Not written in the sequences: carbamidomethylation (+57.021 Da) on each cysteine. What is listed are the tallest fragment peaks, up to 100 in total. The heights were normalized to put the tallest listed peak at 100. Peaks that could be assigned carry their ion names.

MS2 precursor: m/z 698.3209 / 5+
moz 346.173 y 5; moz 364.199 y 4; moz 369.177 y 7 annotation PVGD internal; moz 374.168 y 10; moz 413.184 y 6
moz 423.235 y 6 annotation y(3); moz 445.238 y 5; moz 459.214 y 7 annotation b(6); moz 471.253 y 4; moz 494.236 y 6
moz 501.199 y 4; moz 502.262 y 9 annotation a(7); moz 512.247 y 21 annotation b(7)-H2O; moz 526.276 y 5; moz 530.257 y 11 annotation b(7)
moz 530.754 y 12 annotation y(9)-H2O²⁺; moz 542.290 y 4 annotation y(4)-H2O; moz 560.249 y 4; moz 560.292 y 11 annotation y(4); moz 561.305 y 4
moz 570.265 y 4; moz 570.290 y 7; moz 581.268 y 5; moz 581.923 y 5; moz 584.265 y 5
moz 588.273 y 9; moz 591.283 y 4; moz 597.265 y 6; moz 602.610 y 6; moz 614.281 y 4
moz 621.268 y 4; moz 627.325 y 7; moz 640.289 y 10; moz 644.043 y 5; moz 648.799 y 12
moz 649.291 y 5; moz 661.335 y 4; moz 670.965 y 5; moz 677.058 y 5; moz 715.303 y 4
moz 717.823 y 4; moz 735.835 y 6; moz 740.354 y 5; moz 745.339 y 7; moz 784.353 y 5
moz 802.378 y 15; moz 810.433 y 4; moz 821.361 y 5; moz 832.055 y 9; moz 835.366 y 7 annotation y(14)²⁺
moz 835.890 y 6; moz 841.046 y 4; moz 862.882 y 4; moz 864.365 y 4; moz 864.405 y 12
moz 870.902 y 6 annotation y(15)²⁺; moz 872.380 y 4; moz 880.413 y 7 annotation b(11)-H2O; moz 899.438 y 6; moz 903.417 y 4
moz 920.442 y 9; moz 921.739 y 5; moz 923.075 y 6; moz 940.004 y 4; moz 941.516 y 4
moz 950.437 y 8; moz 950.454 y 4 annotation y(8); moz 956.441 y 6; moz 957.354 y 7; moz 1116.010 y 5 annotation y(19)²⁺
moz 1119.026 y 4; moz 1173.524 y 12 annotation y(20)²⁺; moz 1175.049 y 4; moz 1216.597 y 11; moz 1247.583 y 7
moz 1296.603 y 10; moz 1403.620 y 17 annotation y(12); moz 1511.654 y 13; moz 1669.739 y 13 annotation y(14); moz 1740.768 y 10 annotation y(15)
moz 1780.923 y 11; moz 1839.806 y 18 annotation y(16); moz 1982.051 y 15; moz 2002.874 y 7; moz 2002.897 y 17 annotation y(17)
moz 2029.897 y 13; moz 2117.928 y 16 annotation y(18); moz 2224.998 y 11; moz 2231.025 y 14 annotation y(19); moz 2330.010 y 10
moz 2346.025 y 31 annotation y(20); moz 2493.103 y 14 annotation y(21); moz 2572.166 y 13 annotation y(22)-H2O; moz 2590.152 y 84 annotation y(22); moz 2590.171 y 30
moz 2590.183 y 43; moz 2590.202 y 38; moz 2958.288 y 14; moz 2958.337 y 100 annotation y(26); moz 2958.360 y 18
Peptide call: GVTGSGAPVGDPFDIDYVAHEMGHQFGAN[+0.9840]HTFR, 0.65 / GVTGSGAPVGDPFDIDYVAHEMGHQ[+0.9840]FGANHTFR, 0.20

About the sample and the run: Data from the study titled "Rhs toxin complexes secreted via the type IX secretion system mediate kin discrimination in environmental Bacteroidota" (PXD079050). Organism of origin: Chryseobacterium nematophagum. Sample conditions: material: culture supernatant (secreted proteins); genotype: wild type; time: overnight culture; extract: TCA precipitation. Cleaved with trypsin. Acquired on timsTOF HT.